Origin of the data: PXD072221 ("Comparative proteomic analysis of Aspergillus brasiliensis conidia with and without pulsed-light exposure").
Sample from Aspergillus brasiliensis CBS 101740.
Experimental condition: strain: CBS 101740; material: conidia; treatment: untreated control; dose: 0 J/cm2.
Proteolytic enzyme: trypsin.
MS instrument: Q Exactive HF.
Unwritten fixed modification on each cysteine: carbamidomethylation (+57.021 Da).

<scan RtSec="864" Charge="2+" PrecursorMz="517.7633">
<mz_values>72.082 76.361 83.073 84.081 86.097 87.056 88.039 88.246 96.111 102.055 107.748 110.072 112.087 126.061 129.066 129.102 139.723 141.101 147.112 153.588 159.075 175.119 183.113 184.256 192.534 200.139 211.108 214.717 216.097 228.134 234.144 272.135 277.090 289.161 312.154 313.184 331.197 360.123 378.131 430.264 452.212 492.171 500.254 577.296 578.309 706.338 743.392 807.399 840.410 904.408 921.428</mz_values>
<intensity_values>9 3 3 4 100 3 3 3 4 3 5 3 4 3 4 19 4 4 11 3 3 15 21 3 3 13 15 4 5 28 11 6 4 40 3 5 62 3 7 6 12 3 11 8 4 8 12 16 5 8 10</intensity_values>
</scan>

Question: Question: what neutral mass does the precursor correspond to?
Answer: 1033.512 Da, the result of (m/z minus 1.00728) times 2.

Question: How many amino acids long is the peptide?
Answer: Number of residues: 9.

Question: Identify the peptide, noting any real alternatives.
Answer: LNTEM[Oxidation]VPSK (99%)

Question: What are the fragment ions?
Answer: 72.08 -> imm V, 84.08 -> imm K-NH3, 86.10 -> imm L/I, 87.06 -> imm N, 102.06 -> imm E, 129.10 -> y1-H2O, 147.11 -> y1, 200.14 -> a2, 211.11 -> b2-NH3, 216.10 -> NT internal, 228.13 -> b2, 234.14 -> y2, 312.15 -> b3-NH3, 313.18 -> y3-H2O, 331.20 -> y3, 360.12 -> TEM[Oxidation]-H2O internal, 378.13 -> TEM[Oxidation] internal, 430.26 -> y4, 452.21 -> y8-H2O 2+, 492.17 -> NTEM[Oxidation] internal, 577.30 -> y5, 706.34 -> y6, 743.39 -> y7-CH4SO, 807.40 -> y7, 904.41 -> y8-NH3, 921.43 -> y8

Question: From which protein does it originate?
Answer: Pyruvate kinase (ASPBRDRAFT_29814, A0A1L9UMT3), residues 22 to 30.

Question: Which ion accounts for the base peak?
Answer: The peak at m/z 86.097 belongs to imm L/I, i.e. the immonium ion of leucine or isoleucine.

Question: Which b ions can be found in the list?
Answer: b2.

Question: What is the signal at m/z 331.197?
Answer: It is y3 at m/z 331.197: the last 3 residues (PSK), charge 1+.